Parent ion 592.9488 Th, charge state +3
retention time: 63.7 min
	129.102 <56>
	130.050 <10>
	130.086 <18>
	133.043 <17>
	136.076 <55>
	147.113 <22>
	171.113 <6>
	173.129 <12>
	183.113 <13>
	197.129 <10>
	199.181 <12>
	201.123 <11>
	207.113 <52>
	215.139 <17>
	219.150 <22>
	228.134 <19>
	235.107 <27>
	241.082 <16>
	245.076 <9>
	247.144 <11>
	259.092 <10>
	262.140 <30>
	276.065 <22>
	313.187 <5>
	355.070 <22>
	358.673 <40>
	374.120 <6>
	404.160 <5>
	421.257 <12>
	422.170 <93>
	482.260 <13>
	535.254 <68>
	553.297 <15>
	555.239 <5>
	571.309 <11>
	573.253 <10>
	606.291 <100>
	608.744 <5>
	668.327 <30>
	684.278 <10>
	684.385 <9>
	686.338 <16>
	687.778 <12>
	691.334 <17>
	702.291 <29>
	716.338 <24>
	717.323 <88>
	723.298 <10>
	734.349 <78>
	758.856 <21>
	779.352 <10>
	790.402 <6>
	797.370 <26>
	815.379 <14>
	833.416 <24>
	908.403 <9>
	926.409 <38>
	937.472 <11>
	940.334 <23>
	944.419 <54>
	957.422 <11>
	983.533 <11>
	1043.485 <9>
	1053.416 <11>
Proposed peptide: ELKEADEEVQAIC(+57.02)DK (0.99)
Formula: C73H121N19O30S | Precursor error: -0.1 ppm | Share of listed intensity explained: 68% | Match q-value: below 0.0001 | Protein match: Cystatin domain-containing protein (NEMVEDRAFT_v1g187943, A7SBS4) | Residues: 10-24 | Protein's organism: Nematostella vectensis | Measured neutral mass: 1775.825 Da
Ion assignments: y1 at 147.113 | y2 at 262.140 | y3 at 422.170 | y4 at 535.254 | y5 at 606.291 | y6 at 734.349 | y7 at 833.416 | b5 at 571.309 | b6 at 686.338 | b7 at 815.379 | b8 at 944.419 | b9 at 1043.485 | y1-18 at 129.102 | y1-17 at 130.086 | y3-18 at 404.160 | y6-18 at 716.338 | y6-17 at 717.323 | y6-18^2 at 358.673 | y13-18^2 at 758.856 | b4-18 at 482.260 | b5-18 at 553.297 | b6-18 at 668.327 | b7-18 at 797.370 | b8-18 at 926.409 | a2 at 215.139 | internal-VQ at 228.134 | internal-EE-18 at 241.082 | internal-DE at 245.076 | internal-EE at 259.092 | internal-C(+57.02)D at 276.065 | internal-QAI at 313.187 | internal-DEE at 374.120 | imm. C(cam) at 133.043

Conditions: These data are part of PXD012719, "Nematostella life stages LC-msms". The sample originates from Nematostella vectensis. The protease used was trypsin. MS instrument: Q Exactive | fragmentation: HCD.